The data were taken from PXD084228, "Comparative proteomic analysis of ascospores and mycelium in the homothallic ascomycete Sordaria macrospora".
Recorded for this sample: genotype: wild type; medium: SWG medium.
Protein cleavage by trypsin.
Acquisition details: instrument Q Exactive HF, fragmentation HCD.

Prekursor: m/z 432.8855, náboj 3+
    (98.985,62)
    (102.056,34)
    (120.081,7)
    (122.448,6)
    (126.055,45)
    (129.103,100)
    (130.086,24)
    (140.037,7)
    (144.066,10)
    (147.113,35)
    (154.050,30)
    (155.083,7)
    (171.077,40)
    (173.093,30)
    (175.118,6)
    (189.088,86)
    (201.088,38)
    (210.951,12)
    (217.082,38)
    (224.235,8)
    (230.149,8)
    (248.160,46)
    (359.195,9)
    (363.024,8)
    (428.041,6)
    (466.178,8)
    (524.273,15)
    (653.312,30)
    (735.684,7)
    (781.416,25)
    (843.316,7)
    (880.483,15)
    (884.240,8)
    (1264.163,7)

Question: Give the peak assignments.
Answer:
y1 +K: 147.11
y2 +T: 248.16
y4 +FE: 524.27
y5 +E: 653.31
y6 +K: 781.42
y7 +V: 880.48
b2 +SE: 217.08
y1-H2O: 129.10
y1-NH3: 130.09
y2-H2O: 230.15
y3-H2O: 359.20
a2: 189.09
internal EA-CO: 173.09
internal EA: 201.09
imm E: 102.06
imm F: 120.08

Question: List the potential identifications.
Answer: {"SEAEVKEFETK": "99%"}

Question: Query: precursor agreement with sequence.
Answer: The calculated m/z equals 432.8821; accordingly, the error equals +7.8 ppm.

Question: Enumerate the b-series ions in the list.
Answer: b2.